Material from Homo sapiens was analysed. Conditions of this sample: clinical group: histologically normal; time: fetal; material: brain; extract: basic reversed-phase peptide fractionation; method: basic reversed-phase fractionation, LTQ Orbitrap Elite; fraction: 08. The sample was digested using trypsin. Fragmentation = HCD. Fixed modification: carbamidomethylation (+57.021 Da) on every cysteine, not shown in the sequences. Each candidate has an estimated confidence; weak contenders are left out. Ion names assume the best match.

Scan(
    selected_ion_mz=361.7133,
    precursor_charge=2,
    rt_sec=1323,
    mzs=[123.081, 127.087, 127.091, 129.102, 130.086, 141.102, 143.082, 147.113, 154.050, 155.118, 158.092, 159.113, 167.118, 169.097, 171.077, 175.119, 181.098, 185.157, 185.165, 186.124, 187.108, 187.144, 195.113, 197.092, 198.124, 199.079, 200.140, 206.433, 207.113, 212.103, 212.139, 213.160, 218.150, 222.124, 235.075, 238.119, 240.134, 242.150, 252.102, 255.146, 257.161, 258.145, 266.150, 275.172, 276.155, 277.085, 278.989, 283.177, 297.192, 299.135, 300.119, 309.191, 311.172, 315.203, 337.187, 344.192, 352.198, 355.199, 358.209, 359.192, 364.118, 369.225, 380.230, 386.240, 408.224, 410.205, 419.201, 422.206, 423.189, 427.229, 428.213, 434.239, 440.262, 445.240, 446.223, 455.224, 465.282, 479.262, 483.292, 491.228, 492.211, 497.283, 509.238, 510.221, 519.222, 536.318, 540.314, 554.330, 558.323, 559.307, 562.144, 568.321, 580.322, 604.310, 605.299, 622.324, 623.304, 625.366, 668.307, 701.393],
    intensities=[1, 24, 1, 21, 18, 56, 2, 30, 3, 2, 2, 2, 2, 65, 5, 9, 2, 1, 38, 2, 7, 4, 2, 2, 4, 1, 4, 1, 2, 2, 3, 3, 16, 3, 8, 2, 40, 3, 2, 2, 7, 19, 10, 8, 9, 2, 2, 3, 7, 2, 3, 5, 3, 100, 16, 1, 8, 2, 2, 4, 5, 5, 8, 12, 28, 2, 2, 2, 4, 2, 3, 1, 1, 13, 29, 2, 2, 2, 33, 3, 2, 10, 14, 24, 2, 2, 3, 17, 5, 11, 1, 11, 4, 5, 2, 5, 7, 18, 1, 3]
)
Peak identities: 147.113 (y1) | 218.150 (y2) | 315.203 (y3) | 386.240 (y4) | 483.292 (y5) | 242.150 (y5(2+)) | 554.330 (y6) | 625.366 (y7) | 169.097 (b2) | 240.134 (b3) | 337.187 (b4) | 408.224 (b5) | 129.102 (y1-H2O) | 130.086 (y1-NH3) | 200.140 (y2-H2O) | 297.192 (y3-H2O) | 222.124 (b3-H2O) | 141.102 (a2) | 212.139 (a3) | 309.191 (a4) | 380.230 (a5) | 143.082 (int. AA) | 266.150 (int. PAP) | 311.172 (int. AAPA)
First choice: PAAPAPAK, probability 99%
PTMs: none; Formula: C33H55N9O9; Precursor error: -0.3 ppm; Bond coverage: 7 of 7; Neutral mass: 721.412 Da